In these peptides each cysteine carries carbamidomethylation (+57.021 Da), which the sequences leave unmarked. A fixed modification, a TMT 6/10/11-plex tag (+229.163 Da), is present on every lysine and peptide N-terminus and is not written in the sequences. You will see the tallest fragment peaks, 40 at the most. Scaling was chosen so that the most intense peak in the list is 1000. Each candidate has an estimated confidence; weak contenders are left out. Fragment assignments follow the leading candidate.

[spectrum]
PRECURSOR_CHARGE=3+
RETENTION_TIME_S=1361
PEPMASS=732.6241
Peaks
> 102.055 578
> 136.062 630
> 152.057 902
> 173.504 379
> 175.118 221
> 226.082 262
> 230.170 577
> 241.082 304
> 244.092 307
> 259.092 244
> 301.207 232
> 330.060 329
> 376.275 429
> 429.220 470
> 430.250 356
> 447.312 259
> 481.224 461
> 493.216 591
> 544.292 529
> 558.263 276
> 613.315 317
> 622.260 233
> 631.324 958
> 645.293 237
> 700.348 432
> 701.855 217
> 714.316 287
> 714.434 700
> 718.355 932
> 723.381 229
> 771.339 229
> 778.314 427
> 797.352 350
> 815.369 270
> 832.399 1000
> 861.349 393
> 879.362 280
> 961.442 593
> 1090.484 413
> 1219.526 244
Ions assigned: 102.055 [imm. E]; 175.118 [y1+]; 226.082 [int. EN-H2O]; 230.170 [tag ion]; 241.082 [int. EE-H2O]; 244.092 [int. EN]; 259.092 [int. EE]; 301.207 [b1+]; 429.220 [y4-CH4SO+]; 430.250 [b2+]; 493.216 [y4+]; 544.292 [b3+]; 558.263 [y5-CH4SO+]; 613.315 [b4-H2O+]; 622.260 [y5+]; 631.324 [b4+]; 700.348 [b5-H2O+]; 718.355 [b5+]; 778.314 [y7-H3PO4+]; 815.369 [b6-NH3+]; 832.399 [b6+]; 879.362 [y8-H3PO4+]; 961.442 [b7+]; 1090.484 [b8+]; 1219.526 [b9+]
Proposed sequence: AENSSNEEETSS[Phospho]EGNM[Oxidation]R, fair; or AENSSNEEETS[Phospho]SEGNM[Oxidation]R, speculative
Protein: SPARC-like protein 1 (SPARCL1, Q14515)

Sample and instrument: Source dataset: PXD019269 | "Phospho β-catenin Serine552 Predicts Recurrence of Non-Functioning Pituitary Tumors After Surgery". Organism(s): Homo sapiens. The sample: material: pituitary tumour tissue; clinical group: non-functioning pituitary tumour; extract: TiO2 phosphopeptide enrichment; tmt channels: non-invasive/non-recurrent (126), invasive (127, 129), recurrent (130); fraction: bRPLC fraction 7. Digestion: trypsin. The fragmentation method was HCD, and the measurements were made on LTQ Orbitrap.